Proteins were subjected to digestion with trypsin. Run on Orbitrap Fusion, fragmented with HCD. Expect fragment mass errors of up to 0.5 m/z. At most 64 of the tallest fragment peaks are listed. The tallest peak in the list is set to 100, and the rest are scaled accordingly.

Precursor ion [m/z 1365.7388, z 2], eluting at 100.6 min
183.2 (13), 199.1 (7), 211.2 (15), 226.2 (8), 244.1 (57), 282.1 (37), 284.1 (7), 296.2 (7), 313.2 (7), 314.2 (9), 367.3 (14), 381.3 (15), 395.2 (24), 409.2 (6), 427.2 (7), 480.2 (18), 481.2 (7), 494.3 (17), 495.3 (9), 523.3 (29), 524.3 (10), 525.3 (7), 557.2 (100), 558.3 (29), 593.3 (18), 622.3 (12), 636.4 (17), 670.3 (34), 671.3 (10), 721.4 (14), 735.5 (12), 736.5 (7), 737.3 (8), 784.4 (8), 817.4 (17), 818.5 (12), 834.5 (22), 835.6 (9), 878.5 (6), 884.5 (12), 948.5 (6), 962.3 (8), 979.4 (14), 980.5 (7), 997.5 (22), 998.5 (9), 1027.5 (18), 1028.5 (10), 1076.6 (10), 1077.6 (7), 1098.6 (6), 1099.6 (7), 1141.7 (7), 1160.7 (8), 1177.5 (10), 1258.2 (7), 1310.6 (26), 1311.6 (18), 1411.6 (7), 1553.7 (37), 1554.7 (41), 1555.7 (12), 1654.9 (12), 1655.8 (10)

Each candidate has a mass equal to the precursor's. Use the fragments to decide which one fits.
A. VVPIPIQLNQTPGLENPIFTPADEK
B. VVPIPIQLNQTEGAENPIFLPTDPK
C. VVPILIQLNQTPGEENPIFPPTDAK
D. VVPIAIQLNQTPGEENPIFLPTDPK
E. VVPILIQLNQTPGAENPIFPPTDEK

Answer: D
How many b and y ions does each candidate match? 4 for A, 11 for B, 4 for C, 18 for D and 3 for E.

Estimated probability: 0.99
Ion assignments: 199.1 b2 | 244.1 y2 | 296.2 b3 | 381.3 a4 | 409.2 b4 | 480.2 b5 | 481.2 b5 isotope | 557.2 y5 | 558.3 y5 isotope | 593.3 b6 | 670.3 y6 | 671.3 y6 isotope | 721.4 b7 | 817.4 y7 or b8-NH3 | 834.5 b8 | 835.6 b8 isotope | 948.5 b9 | 1027.5 y9 | 1028.5 y9 isotope | 1076.6 b10 | 1077.6 b10 isotope | 1141.7 y10 | 1160.7 b11-NH3 | 1177.5 b11 | 1553.7 y14 | 1554.7 y14 isotope | 1654.9 y15 | 1655.8 y15 isotope